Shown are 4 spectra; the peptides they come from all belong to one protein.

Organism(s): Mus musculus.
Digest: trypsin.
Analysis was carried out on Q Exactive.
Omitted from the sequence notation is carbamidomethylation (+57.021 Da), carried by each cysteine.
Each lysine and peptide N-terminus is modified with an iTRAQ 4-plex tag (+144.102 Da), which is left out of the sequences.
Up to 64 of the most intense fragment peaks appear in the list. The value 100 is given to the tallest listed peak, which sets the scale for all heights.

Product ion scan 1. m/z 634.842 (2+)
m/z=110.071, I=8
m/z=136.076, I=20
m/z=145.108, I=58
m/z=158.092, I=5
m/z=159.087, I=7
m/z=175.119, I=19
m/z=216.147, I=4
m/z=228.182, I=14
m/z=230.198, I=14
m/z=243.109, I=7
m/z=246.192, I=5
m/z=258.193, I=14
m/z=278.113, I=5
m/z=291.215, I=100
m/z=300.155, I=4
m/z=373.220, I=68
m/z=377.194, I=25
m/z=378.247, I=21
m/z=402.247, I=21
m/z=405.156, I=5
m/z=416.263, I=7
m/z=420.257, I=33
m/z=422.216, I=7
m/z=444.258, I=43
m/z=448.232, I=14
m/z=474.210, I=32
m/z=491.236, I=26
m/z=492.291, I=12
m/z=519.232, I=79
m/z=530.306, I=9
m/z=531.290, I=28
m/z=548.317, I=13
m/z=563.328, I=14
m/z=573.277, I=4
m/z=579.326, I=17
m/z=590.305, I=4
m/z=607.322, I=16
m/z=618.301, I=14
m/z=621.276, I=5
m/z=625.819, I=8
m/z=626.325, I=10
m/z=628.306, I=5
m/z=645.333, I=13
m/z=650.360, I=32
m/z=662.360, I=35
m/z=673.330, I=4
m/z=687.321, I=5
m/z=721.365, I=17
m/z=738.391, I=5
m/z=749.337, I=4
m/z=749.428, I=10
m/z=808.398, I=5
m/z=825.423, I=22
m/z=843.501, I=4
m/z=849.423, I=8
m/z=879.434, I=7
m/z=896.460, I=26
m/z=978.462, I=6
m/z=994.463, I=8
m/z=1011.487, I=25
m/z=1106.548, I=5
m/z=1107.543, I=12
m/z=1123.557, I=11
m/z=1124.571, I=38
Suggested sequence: LDAYNQEK
Confidence in the match: 99%
Alternative assignments: none in contention
Labelled peaks: imm Y = 136.076 | cleaved tag = 145.108 | a1 = 230.198 | int. NQ = 243.109 | b1 = 258.193 | int. YN = 278.113 | y1 = 291.215 | b2 = 373.220 | y2-H2O = 402.247 | a3 = 416.263 | y2 = 420.257 | b3 = 444.258 | y3-H2O = 530.306 | y3-NH3 = 531.290 | y3 = 548.317 | a4 = 579.326 | b4 = 607.322 | prec-NH3^2+ = 626.325 | y4-NH3 = 645.333 | y4 = 662.360 | b5 = 721.365 | y5-NH3 = 808.398 | y5 = 825.423 | b6 = 849.423 | y6-NH3 = 879.434 | y6 = 896.460 | b7 = 978.462 | y7-NH3 = 994.463 | y7 = 1011.487

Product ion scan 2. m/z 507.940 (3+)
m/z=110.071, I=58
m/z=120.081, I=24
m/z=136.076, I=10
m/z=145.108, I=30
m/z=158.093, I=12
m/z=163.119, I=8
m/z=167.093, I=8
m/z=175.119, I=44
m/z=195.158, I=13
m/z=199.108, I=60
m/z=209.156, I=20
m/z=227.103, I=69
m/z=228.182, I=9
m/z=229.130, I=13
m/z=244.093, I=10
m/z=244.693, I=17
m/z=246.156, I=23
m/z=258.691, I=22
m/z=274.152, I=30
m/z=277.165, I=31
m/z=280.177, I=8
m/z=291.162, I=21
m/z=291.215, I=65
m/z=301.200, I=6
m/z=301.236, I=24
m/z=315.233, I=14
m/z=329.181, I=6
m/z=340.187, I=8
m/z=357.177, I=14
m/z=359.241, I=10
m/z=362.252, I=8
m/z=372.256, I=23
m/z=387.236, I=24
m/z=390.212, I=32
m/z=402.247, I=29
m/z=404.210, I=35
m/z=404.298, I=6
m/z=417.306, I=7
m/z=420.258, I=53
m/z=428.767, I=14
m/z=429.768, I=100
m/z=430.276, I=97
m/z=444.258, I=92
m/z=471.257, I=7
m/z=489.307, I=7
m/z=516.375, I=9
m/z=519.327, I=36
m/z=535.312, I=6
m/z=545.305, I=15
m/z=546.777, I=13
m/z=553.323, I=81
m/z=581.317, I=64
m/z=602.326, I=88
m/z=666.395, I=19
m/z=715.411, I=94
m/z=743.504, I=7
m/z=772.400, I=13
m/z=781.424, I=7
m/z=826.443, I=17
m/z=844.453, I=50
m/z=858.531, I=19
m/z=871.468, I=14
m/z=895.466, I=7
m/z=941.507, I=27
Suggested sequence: ELGHPEIGDAIAR
Confidence in the match: 99%
Alternative assignments: none in contention
Labelled peaks: imm H = 110.071 | cleaved tag = 145.108 | y1-NH3 = 158.093 | y1 = 175.119 | int. PE-CO = 199.108 | int. PE = 227.103 | y2-NH3 = 229.130 | int. GDA = 244.093 | y2 = 246.156 | b1 = 274.152 | b4^2+ = 291.162 | int. PEI = 340.187 | int. IGDA = 357.177 | y3 = 359.241 | b2 = 387.236 | b6^2+ = 404.210 | y4 = 430.276 | b3 = 444.258 | y9^2+ = 471.257 | y5 = 545.305 | b9^2+ = 546.777 | a4 = 553.323 | b4 = 581.317 | y6 = 602.326 | y7 = 715.411 | y8-H2O = 826.443 | y8 = 844.453 | y9 = 941.507

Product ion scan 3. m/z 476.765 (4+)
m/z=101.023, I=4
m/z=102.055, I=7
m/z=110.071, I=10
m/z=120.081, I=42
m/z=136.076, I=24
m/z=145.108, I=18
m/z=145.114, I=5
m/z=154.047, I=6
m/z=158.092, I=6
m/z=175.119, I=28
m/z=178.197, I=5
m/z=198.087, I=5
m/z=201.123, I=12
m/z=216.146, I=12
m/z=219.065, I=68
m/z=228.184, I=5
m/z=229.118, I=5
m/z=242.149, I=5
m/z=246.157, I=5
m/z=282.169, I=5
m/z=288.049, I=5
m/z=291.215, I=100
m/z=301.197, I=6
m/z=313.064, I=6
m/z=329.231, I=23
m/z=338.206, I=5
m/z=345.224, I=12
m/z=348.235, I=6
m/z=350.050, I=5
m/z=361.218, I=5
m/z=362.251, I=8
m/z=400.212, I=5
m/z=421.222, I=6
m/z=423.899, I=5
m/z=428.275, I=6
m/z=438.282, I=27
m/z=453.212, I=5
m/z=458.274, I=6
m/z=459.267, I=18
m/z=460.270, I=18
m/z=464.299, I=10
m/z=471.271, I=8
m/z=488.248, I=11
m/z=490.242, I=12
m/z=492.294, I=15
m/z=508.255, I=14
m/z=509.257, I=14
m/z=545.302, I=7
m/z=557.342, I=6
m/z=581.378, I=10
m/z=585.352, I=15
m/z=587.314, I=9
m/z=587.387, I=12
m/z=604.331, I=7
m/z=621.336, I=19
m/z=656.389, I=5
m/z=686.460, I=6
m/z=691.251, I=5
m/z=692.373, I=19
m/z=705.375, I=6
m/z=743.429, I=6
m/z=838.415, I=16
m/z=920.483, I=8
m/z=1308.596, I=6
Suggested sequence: ALYEALDLQSAFFK
Confidence in the match: 99%
Alternative assignments: none in contention
Labelled peaks: imm E = 102.055 | imm F = 120.081 | imm Y = 136.076 | cleaved tag = 145.108 | int. LD-CO = 201.123 | b1 = 216.146 | int. LD = 229.118 | int. LQ = 242.149 | y1 = 291.215 | b2 = 329.231 | y2 = 438.282 | int. SAFF = 453.212 | a3 = 464.299 | b3 = 492.294 | y3 = 585.352 | b4 = 621.336 | y4 = 656.389 | b5 = 692.373 | b7 = 920.483

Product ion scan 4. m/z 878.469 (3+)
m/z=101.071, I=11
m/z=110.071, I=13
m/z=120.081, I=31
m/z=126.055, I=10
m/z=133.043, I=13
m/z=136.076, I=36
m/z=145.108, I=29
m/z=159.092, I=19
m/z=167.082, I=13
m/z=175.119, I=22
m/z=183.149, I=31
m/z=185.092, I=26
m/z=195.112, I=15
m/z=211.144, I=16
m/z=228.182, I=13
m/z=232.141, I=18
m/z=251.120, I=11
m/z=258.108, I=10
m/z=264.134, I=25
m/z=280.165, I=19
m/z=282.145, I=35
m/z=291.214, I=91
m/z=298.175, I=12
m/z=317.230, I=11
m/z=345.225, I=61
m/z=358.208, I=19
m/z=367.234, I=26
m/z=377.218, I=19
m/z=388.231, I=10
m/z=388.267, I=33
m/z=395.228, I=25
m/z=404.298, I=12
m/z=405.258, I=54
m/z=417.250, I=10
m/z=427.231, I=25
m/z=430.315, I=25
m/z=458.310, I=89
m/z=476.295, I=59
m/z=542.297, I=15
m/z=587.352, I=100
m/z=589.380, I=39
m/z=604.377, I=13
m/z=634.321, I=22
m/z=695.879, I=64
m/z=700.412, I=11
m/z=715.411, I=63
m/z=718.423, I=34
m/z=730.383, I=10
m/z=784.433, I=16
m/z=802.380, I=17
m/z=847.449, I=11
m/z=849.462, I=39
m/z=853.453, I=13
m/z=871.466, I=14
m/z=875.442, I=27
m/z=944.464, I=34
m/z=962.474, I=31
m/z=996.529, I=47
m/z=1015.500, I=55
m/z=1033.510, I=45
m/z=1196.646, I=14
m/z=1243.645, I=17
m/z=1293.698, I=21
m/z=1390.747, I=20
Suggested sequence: SLIEQCSAPLPPSIFMELANK
Confidence in the match: 99%
Alternative assignments: none in contention
Labelled peaks: imm Q = 101.071 | imm F = 120.081 | imm C(cam) = 133.043 | cleaved tag = 145.108 | int. PS-H2O = 167.082 | int. PL-CO = 183.149 | int. PS = 185.092 | int. PP = 195.112 | int. PL = 211.144 | b1 = 232.141 | int. EQ = 258.108 | int. PPS-H2O = 264.134 | int. PSI-H2O = 280.165 | int. PPS = 282.145 | y1 = 291.214 | int. PSI = 298.175 | a2 = 317.230 | b2 = 345.225 | y2-NH3 = 388.231 | int. LPPS = 395.228 | y2 = 405.258 | a3 = 430.315 | b3 = 458.310 | y3 = 476.295 | int. PPSIF = 542.297 | b4 = 587.352 | y4 = 589.380 | y11^2+ = 695.879 | y5-H2O = 700.412 | b5 = 715.411 | y5 = 718.423 | a6 = 847.449 | y6 = 849.462 | y15-NH3^2+ = 871.466 | b6 = 875.442 | b7-H2O = 944.464 | b7 = 962.474 | y7 = 996.529 | b8-H2O = 1015.500 | b8 = 1033.510 | y9 = 1196.646 | b10 = 1243.645 | y10 = 1293.698 | y11 = 1390.747

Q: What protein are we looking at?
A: Farnesyl pyrophosphate synthase (Fdps, Q920E5).

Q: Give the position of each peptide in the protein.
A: LDAYNQEK (7-14), ELGHPEIGDAIAR (32-44), ALYEALDLQSAFFK (303-316), SLIEQCSAPLPPSIFMELANK (327-347).

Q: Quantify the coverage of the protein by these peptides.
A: 56 of 353 amino acid residues (16%).